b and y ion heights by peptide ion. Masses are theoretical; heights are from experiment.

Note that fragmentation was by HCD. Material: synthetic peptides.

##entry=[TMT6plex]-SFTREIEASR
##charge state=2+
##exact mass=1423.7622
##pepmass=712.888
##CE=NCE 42
n ProductMz Relative assignment
1 175.12 9999 y1
2 262.15 1200 y2
3 317.20 4699 b1
4 333.19 4199 y3
5 425.73 500 b5^2+
6 430.73 200 y7^2+
7 462.23 800 y4
8 464.27 3899 b2
9 482.28 400 b6^2+
10 546.80 500 b7^2+
11 565.32 2500 b3
12 575.31 1899 y5
13 625.83 200 b9^2+
14 721.42 600 b4
15 850.46 300 b5
16 860.46 100 y7
17 1092.59 600 b7
//

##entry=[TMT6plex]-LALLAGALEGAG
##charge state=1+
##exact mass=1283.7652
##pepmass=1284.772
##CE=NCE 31
n ProductMz Relative assignment
1 343.25 2300 b1
2 414.29 4399 b2
3 527.38 8598 b3
4 640.46 9999 b4
5 711.50 6498 b5
6 758.40 400 y9
7 768.52 4899 b6
8 839.56 7797 b7
9 952.64 4699 b8
10 1081.68 4799 b9
11 1138.70 2500 b10
12 1209.74 2500 b11
//

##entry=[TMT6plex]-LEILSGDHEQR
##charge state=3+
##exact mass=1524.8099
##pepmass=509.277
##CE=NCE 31
n ProductMz Relative assignment
1 175.12 1400 y1
2 285.14 2800 y4^2+
3 303.18 2300 y2
4 342.66 800 y5^2+
5 343.25 600 b1
6 371.17 1200 y6^2+
7 414.68 3100 y7^2+
8 432.22 1700 y3
9 471.23 700 y8^2+
10 472.30 5297 b2
11 547.81 800 b8^2+
12 569.28 2900 y4
13 585.38 9999 b3
14 612.33 1000 b9^2+
15 676.36 300 b10^2+
16 684.31 600 y5
17 698.46 2300 b4
18 741.33 2400 y6
19 785.50 500 b5
20 828.36 5497 y7
21 842.52 200 b6
22 941.44 1000 y8
23 957.55 1700 b7
//

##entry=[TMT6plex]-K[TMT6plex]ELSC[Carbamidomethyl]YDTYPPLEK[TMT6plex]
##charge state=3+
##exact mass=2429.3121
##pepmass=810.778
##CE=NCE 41
n ProductMz Relative assignment
1 294.22 400 b1^2+
2 358.23 1999 y4^2+
3 358.74 2900 b2^2+
4 376.28 5200 y1
5 406.76 1899 y5^2+
6 415.28 1400 b3^2+
7 458.80 1600 b4^2+
8 505.32 5097 y2
9 538.81 2300 y7^2+
10 587.43 1100 b1
11 618.40 3401 y3
12 620.34 800 b6^2+
13 677.86 9999 y9^2+
14 715.46 7499 y4
15 716.47 2900 b2
16 728.38 900 b8^2+
17 812.51 4899 y5
18 829.55 800 b3
19 916.59 700 b4
20 1076.62 500 y7
21 1239.68 200 b6
22 1354.71 1700 y9
23 1455.76 200 b8
//

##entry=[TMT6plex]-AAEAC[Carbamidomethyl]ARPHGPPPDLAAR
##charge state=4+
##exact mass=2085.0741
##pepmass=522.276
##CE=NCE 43
n ProductMz Relative assignment
1 175.12 2600 y1
2 246.16 400 y2
3 301.21 1800 b1
4 317.19 900 y3
5 321.68 600 y6^2+
6 370.21 1000 y7^2+
7 372.24 2500 b2
8 398.54 1899 b9^3+
9 417.55 1000 b10^3+
10 430.28 6899 y4
11 449.90 200 b11^3+
12 480.25 5097 b7^2+
13 501.29 4299 b3
14 528.78 3501 b8^2+
15 529.27 2500 y15^3+
16 545.30 2199 y5
17 572.32 2400 b4
18 597.31 3200 b9^2+
19 625.82 9999 b10^2+
20 642.36 6899 y6
21 674.34 400 b11^2+
22 732.35 800 b5
23 739.41 5000 y7
24 803.39 700 b6
25 828.91 300 b14^2+
//

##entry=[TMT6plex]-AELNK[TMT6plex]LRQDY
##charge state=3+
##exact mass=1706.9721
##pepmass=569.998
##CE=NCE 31
n ProductMz Relative assignment
1 182.08 1905 y1
2 297.11 1429 y2
3 301.21 953 b1
4 425.17 953 y3
5 430.25 3334 b2
6 507.82 9522 b5^2+
7 543.33 1905 b3
8 564.36 9999 b6^2+
9 581.27 953 y4
10 583.33 953 y7^2+
11 639.87 4287 y8^2+
12 642.41 1429 b7^2+
13 657.38 953 b4
14 704.39 2857 y9^2+
//

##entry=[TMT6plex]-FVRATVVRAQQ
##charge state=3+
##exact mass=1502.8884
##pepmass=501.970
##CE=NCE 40
n ProductMz Relative assignment
1 147.08 5331 y1
2 316.71 5834 b3^2+
3 346.17 333 y3
4 377.24 8500 b1
5 402.75 1833 b5^2+
6 452.28 7167 b6^2+
7 476.31 5497 b2
8 501.82 6000 b7^2+
9 514.80 666 y9^2+
10 564.34 1333 y10^2+
11 579.87 500 b8^2+
12 601.34 7831 y5
13 615.39 9999 b9^2+
14 700.41 4665 y6
15 801.46 4333 y7
16 872.49 5000 y8
17 903.56 666 b6
//

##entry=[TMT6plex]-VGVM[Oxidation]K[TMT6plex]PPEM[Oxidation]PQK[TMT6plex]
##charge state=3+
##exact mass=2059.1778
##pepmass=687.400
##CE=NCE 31
n ProductMz Relative assignment
1 329.24 5000 b1
2 376.28 2500 y1
3 495.31 7499 b5^2+
4 536.29 2500 y7^2+
5 601.39 9999 y3
6 656.89 5000 b8^2+
7 730.41 2500 b9^2+
8 748.42 2500 y4
9 866.48 2500 y11^2+
10 1071.57 5000 y7
//